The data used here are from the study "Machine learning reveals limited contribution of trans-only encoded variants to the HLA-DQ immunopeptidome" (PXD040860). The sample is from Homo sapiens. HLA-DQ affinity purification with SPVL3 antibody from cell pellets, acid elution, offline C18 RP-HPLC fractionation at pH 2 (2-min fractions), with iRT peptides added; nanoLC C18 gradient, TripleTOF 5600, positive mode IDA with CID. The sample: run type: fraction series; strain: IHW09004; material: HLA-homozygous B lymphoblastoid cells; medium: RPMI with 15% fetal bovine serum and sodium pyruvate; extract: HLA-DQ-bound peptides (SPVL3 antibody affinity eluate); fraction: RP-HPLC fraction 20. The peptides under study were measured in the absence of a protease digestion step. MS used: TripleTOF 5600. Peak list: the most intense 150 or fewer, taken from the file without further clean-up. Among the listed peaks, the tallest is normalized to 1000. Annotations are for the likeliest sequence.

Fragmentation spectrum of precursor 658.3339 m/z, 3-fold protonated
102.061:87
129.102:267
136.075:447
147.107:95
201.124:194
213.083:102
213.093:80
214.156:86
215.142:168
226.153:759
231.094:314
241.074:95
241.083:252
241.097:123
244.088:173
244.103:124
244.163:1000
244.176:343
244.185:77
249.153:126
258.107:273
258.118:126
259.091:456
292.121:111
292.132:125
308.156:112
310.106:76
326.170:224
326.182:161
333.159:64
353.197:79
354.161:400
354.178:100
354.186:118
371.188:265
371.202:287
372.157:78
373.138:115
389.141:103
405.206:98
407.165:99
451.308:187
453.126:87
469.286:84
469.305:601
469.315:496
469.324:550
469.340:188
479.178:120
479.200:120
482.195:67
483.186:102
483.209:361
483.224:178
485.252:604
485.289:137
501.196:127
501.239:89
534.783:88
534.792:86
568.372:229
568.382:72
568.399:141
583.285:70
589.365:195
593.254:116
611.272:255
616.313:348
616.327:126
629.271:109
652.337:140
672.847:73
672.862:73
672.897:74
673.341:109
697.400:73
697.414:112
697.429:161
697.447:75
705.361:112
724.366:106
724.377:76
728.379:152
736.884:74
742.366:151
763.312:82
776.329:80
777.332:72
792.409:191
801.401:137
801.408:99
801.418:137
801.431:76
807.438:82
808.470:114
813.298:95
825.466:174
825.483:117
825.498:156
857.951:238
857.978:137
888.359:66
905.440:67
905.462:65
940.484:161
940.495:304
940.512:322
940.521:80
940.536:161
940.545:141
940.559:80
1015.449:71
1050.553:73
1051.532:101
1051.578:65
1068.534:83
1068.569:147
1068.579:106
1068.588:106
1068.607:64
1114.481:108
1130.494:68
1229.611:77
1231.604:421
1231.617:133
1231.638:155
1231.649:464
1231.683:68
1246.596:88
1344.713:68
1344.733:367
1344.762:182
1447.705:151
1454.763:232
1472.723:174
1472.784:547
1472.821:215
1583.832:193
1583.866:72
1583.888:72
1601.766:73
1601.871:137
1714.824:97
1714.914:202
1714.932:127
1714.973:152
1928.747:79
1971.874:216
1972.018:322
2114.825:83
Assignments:
y2 +PK 244.163
y4 +PK 469.315
y5 +V 568.372
y6 +E 697.429
y7 +Q 825.483
y8 +D 940.512
y9 +Q 1068.569
y9^2 534.792
y10 +Y 1231.638
y10^2 616.313
y11 +L 1344.733
y11^2 672.862
y12 +Q 1472.784
y12^2 736.884
y13^2 +E 801.408
y14 +L 1714.914
y14^2 857.951
b2 +EE 259.091
b5 +LEQ 629.271
b6 +L 742.366
b7 +Y 905.440
y1-18 129.102
y2-18 226.153
y7-17 808.470
y9-18 1050.553
y9-17 1051.532
y12-18 1454.763
y12-17^2 728.379
y13-18 1583.832
y13-18^2 792.409
b2-18 241.083
b3-18 354.161
b4-18 483.209
b5-18 611.272
b6-18 724.366
b9-18 1130.494
a2 231.094
parent-18^3 652.337
int EVP 326.170
int DQE 373.138
int QDQE 501.196
imm. Y 136.075
Top candidate: EELEQLYQDQEVPKPK (confidence 0.99)
Modified residues: none
Calculated monoisotopic mass: 1971.9789 Da
Share of listed intensity explained: 41%
Backbone bonds with an ion: 12 of 15
Source protein: Pyridoxine-5'-phosphate oxidase (PNPO, Q9NVS9)
Species: Homo sapiens
Observed mass: 1971.980 Da